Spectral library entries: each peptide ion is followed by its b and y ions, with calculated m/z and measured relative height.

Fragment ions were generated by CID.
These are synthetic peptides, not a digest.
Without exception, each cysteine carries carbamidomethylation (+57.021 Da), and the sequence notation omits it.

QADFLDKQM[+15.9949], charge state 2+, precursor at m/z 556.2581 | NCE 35
BEGIN PEAKS
- 537.234;1.00 y4
- 650.318;0.50 y5
- 422.207;0.29 y3
- 912.413;0.25 y7
- 946.463;0.17 b8
- 797.386;0.12 y6
- 166.053;0.08 y1
- 294.112;0.08 y2
- 399.197;0.08 y6^2+
- 462.198;0.08 b4
- 473.735;0.08 b8^2+
- 575.282;0.08 b5
- 690.309;0.08 b6
- 818.404;0.08 b7
- 315.130;0.04 b3
- 456.710;0.04 y7^2+
END PEAKS

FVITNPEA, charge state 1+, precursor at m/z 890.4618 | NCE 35
BEGIN PEAKS
- 575.319;1.00 b5
- 743.393;0.46 y7
- 316.150;0.30 y3
- 801.414;0.29 b7
- 644.325;0.23 y6
- 430.193;0.18 y4
- 531.241;0.17 y5
- 672.372;0.14 b6
- 360.228;0.07 b3
- 461.276;0.04 b4
END PEAKS

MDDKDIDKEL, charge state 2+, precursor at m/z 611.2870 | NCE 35
BEGIN PEAKS
- 545.767;1.00 y9^2+
- 488.253;0.80 y8^2+
- 833.335;0.30 b7
- 961.430;0.25 b8
- 389.239;0.17 y3
- 718.308;0.16 b6
- 732.377;0.15 y6
- 362.102;0.14 b3
- 504.266;0.11 y4
- 860.472;0.08 y7
- 430.740;0.07 y7^2+
- 975.499;0.07 y8
- 481.218;0.06 b8^2+
- 605.224;0.06 b5
- 1090.526;0.06 y9
- 247.075;0.05 b2
- 490.197;0.05 b4
- 261.145;0.03 y2
- 617.350;0.03 y5
- 359.657;0.02 b6^2+
END PEAKS

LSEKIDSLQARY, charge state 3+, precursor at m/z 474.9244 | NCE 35
BEGIN PEAKS
- 537.278;1.00 y4
- 611.825;0.80 y10^2+
- 655.341;0.80 y11^2+
- 409.219;0.55 y3
- 507.777;0.25 b9^2+
- 773.404;0.23 b7
- 443.748;0.14 b8^2+
- 201.123;0.10 b2
- 621.346;0.10 b11^2+
- 886.488;0.09 b8
- 269.143;0.08 y4^2+
- 325.685;0.06 y5^2+
- 547.304;0.05 y9^2+
- 686.372;0.05 b6
- 338.182;0.04 y2
- 387.206;0.04 b7^2+
- 343.690;0.03 b6^2+
- 426.714;0.03 y7^2+
- 650.362;0.03 y5
- 737.394;0.03 y6
- 182.081;0.02 y1
- 369.201;0.02 y6^2+
- 458.261;0.02 b4
- 543.295;0.02 b10^2+
- 571.345;0.02 b5
- 852.421;0.01 y7
END PEAKS

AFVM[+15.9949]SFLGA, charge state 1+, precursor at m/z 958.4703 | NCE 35
BEGIN PEAKS
- 812.401;1.00 b7
- 869.423;0.32 b8
- 699.317;0.29 b6
- 641.296;0.07 y6
- 740.365;0.07 y7
- 465.217;0.06 b4
- 552.249;0.04 b5
- 318.181;0.02 b3
END PEAKS

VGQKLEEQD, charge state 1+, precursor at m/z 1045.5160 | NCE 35
BEGIN PEAKS
- 912.479;1.00 b8
- 784.420;0.78 b7
- 655.377;0.44 b6
- 526.335;0.25 b5
- 761.368;0.22 y6
- 413.251;0.08 b4
- 889.426;0.07 y7
- 946.448;0.04 y8
- 633.273;0.02 y5
END PEAKS

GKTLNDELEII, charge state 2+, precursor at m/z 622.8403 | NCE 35
BEGIN PEAKS
- 557.293;1.00 b10^2+
- 1000.495;0.77 b9
- 1113.579;0.35 b10
- 245.186;0.20 y2
- 500.751;0.17 b9^2+
- 871.452;0.16 b8
- 594.330;0.11 y10^2+
- 186.124;0.09 b2
- 487.313;0.06 y4
- 514.298;0.06 b5
- 758.368;0.06 b7
- 374.229;0.05 y3
- 400.255;0.04 b4
- 629.325;0.03 b6
- 731.382;0.03 y6
- 845.425;0.03 y7
- 1059.557;0.03 y9
END PEAKS